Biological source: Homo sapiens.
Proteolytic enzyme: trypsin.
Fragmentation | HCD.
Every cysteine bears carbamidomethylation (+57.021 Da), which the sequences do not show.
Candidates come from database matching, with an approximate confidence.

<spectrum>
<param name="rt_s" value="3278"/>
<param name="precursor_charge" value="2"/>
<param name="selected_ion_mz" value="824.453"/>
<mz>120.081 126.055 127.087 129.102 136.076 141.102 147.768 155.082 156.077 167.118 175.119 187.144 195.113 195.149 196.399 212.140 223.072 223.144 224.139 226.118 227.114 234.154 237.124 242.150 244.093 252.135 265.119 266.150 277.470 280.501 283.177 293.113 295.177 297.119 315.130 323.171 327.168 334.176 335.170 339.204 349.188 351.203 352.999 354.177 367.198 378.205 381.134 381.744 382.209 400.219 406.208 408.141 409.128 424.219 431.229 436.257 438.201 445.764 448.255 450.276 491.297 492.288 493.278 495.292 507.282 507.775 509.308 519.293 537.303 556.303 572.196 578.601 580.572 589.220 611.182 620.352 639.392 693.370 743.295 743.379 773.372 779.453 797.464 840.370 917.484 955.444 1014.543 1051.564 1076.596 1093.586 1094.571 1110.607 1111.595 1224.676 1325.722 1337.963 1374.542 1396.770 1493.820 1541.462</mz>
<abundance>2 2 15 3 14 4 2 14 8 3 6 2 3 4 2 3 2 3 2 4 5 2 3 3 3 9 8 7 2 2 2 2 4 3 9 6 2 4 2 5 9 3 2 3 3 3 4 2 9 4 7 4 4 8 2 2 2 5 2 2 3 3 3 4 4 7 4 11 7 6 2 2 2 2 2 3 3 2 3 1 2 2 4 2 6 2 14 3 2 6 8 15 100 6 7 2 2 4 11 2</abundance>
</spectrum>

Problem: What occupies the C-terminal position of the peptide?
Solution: It is arginine (R).

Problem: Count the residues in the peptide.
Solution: It has 16 residues.

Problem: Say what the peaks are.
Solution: 1111.60: y10, 127.09: a2, 155.08: b2, 1014.54: y9, 519.29: b6-H2O, 1493.82: y14, 252.14: b3, 424.22: b5, 1094.57: y10-NH3, 406.21: b5-H2O, 507.78: y9 2+, 537.30: b6, 266.15: int PPA, 1325.72: y12, 556.30: y10 2+, 1224.68: y11, 323.17: b4, 917.48: y8, 175.12: y1, 295.18: a4, 1396.77: y13, 509.31: a6, 167.12: int PP-CO, 195.11: int PP, 367.20: int PPAT, 620.35: y5, 224.14: a3, 120.08: imm(F)

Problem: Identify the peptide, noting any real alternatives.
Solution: GPPATLPPPAQ(deam)VQAFR 0.85 or something unlisted 0.15